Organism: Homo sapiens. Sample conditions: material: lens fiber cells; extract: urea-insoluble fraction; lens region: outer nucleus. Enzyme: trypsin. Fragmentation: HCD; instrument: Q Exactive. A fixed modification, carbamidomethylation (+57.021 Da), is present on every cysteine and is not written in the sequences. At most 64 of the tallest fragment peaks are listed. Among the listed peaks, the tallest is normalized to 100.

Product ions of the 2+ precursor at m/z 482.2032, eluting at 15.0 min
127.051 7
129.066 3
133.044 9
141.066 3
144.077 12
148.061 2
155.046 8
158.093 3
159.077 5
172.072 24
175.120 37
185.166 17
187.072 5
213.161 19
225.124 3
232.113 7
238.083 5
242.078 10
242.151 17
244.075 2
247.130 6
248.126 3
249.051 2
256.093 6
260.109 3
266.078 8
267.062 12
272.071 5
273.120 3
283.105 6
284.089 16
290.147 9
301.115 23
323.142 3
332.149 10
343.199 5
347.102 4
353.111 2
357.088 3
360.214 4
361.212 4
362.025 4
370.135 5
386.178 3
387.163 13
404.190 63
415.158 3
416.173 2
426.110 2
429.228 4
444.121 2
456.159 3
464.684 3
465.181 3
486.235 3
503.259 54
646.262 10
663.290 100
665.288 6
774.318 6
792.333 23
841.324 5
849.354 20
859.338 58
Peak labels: 175.120 y1, 290.147 y2, 404.190 y3, 503.259 y4, 663.290 y5, 332.149 y5^2, 792.333 y6, 849.354 y7, 172.072 b2, 301.115 b3, 158.093 y1-NH3, 386.178 y3-H2O, 387.163 y3-NH3, 486.235 y4-NH3, 646.262 y5-NH3, 323.142 y5-H2O^2, 774.318 y6-H2O, 416.173 y7-H2O^2, 155.046 b2-NH3, 283.105 b3-H2O, 284.089 b3-NH3, 444.121 b4-NH3, 144.077 a2, 273.120 a3, 159.077 internal-GE-CO, 187.072 internal-GE, 232.113 internal-CV-CO, 260.109 internal-CV, 347.102 internal-GEC, 133.044 C(cam) immonium
Putative peptide: NGECVNDR, probability 99%
Modified residues: only the fixed ones
Precursor error: +4.4 ppm
Explained intensity: 67%
Bonds covered: 7 of 7
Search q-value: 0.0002
Protein: Fibrillin-1 (FBN1, P35555)
Location: 2415-2422
Species: Homo sapiens
Precursor neutral mass: 962.392 Da
Residues whose order the peaks leave open: none